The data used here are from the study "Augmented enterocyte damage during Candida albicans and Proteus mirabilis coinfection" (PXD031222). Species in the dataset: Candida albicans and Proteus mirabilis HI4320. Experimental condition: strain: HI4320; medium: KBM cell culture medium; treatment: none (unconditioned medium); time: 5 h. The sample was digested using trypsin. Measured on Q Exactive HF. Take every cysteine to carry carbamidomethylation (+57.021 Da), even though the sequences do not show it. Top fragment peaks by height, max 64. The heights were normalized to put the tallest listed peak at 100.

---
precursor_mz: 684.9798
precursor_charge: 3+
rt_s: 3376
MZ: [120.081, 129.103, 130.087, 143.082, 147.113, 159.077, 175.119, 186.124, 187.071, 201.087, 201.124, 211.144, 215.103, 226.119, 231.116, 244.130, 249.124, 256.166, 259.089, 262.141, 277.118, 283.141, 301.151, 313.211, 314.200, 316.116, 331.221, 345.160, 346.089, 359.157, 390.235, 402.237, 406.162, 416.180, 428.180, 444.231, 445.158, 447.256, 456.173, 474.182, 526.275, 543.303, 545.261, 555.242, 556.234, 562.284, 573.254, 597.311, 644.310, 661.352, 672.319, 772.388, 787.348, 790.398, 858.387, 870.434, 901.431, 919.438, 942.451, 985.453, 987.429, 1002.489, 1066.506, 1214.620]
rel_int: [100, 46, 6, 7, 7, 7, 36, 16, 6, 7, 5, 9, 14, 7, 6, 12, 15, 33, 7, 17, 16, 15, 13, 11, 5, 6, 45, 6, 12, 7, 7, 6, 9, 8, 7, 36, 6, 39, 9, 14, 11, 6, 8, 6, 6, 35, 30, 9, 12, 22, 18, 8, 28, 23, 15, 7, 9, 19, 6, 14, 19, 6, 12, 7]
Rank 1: KDDDVVDAEFEEVDGKDK 99%
Mods: none; Elemental formula: C86H133N21O37; Calculated mass: 2051.9171 Da; Backbone bonds with an ion: 16 of 17; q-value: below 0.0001; Source protein: Chaperone protein DnaK (dnaK, B4F2V5); Measured neutral mass: 2051.918 Da; Order not shown by the fragments: K1-D2
Explained peaks: Imm-F (120.081), y1-H2O (129.103), y4 (447.256), y5 (562.284), b5 (573.254), b7 (787.348), y7 (790.398), y6 (661.352), b9 (987.429), y8 (919.438), b6 (672.319), y2 (262.141), int. GK (186.124), int. EF (277.118), int. EF-CO (249.124), b8 (858.387), int. DV (215.103), b4 (474.182), int. DGK (301.151), int. DDD (346.089), b2 (244.130), y9 (1066.506), int. EFE (406.162), b4-H2O (456.173), y8-H2O (901.431), int. DGKD (416.180), y5-NH3 (545.261), y7-H2O (772.388), int. AE (201.087), b3 (359.157), y1 (147.113), int. DA-CO (159.077), b2-H2O (226.119), y3 (390.235), b5-H2O (555.242), int. DDDV (445.158), int. DA (187.071), y1-NH3 (130.087), int. DAE (316.116)